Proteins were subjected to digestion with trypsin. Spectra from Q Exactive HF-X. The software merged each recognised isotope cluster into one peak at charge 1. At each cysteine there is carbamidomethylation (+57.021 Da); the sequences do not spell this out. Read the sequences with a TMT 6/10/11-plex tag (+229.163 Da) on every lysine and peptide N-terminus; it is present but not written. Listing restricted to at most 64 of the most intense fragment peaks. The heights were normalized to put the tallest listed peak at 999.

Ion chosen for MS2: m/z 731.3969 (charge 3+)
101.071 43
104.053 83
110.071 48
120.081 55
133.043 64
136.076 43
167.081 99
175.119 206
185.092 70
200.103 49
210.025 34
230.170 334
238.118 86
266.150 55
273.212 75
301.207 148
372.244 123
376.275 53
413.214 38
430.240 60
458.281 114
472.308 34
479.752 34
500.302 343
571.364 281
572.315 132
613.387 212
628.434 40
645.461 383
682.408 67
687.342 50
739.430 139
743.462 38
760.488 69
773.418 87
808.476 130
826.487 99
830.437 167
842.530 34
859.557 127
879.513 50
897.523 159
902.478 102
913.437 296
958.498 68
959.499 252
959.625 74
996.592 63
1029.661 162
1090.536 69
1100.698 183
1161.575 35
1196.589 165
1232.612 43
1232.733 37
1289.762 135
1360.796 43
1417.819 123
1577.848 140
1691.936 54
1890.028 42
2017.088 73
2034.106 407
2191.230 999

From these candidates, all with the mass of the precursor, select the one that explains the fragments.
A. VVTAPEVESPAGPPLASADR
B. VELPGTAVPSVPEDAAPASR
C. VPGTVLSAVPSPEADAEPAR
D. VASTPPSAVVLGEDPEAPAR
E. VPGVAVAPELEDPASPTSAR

The answer is B. b and y ions that find a matching peak: 2 for A, 11 for B, 1 for C, 1 for D and 2 for E.

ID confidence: 99%
Fragment ions: 230.170 [whole tag], 913.437 [y9], 571.364 [b3], 175.119 [y1], 1196.589 [y12], 897.523 [b7], 572.315 [y6], 808.476 [b6-H2O], 458.281 [b2], 826.487 [b6], 996.592 [b8], 430.240 [y4], 687.342 [y7], 879.513 [b7-H2O], 413.214 [y4-NH3]